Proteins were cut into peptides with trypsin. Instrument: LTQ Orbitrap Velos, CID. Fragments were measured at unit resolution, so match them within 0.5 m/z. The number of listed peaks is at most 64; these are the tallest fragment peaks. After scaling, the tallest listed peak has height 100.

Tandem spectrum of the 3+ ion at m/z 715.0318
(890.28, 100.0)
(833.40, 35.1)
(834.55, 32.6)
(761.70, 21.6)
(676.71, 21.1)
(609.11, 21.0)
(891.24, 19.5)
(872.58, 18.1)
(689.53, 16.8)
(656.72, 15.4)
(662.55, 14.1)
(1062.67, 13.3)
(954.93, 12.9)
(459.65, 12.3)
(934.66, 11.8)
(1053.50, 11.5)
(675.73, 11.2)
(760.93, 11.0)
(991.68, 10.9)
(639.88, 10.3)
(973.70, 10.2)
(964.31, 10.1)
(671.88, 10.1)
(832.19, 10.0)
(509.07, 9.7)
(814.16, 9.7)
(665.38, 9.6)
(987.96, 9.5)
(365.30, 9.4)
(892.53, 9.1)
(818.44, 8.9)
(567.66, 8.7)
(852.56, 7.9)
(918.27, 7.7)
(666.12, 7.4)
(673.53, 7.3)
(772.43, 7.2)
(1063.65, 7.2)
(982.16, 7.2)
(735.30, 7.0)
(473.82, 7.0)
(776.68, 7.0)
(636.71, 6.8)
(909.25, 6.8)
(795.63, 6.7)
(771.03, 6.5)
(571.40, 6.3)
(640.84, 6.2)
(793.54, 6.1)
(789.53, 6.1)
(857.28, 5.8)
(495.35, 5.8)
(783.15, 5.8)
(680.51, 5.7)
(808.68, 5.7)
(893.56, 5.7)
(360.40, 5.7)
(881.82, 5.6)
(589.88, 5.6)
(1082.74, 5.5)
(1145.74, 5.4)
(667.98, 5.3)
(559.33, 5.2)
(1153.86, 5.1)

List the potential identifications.
VAGHPESDVVAFTGSTEVGKR (0.99)

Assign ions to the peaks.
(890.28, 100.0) [y17^2+]
(833.40, 35.1) [y8]
(834.55, 32.6) [unknown]
(761.70, 21.6) [unknown]
(676.71, 21.1) [unknown]
(609.11, 21.0) [unknown]
(891.24, 19.5) [unknown]
(872.58, 18.1) [unknown]
(689.53, 16.8) [y6]
(656.72, 15.4) [unknown]
(662.55, 14.1) [unknown]
(1062.67, 13.3) [b11]
(954.93, 12.9) [unknown]
(459.65, 12.3) [unknown]
(934.66, 11.8) [y9]
(1053.50, 11.5) [unknown]
(675.73, 11.2) [unknown]
(760.93, 11.0) [unknown]
(991.68, 10.9) [b10]
(639.88, 10.3) [unknown]
(973.70, 10.2) [unknown]
(964.31, 10.1) [unknown]
(671.88, 10.1) [unknown]
(832.19, 10.0) [unknown]
(509.07, 9.7) [unknown]
(814.16, 9.7) [unknown]
(665.38, 9.6) [unknown]
(987.96, 9.5) [unknown]
(365.30, 9.4) [b4]
(892.53, 9.1) [b9 or b18^2+]
(818.44, 8.9) [unknown]
(567.66, 8.7) [unknown]
(852.56, 7.9) [unknown]
(918.27, 7.7) [unknown]
(666.12, 7.4) [unknown]
(673.53, 7.3) [unknown]
(772.43, 7.2) [unknown]
(1063.65, 7.2) [unknown]
(982.16, 7.2) [unknown]
(735.30, 7.0) [unknown]
(473.82, 7.0) [unknown]
(776.68, 7.0) [y7]
(636.71, 6.8) [unknown]
(909.25, 6.8) [unknown]
(795.63, 6.7) [unknown]
(771.03, 6.5) [unknown]
(571.40, 6.3) [unknown]
(640.84, 6.2) [unknown]
(793.54, 6.1) [b8]
(789.53, 6.1) [unknown]
(857.28, 5.8) [unknown]
(495.35, 5.8) [unknown]
(783.15, 5.8) [unknown]
(680.51, 5.7) [unknown]
(808.68, 5.7) [unknown]
(893.56, 5.7) [unknown]
(360.40, 5.7) [y3]
(881.82, 5.6) [unknown]
(589.88, 5.6) [unknown]
(1082.74, 5.5) [unknown]
(1145.74, 5.4) [unknown]
(667.98, 5.3) [unknown]
(559.33, 5.2) [unknown]
(1153.86, 5.1) [unknown]

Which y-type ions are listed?
y3, y6, y7, y8, y9 and y17.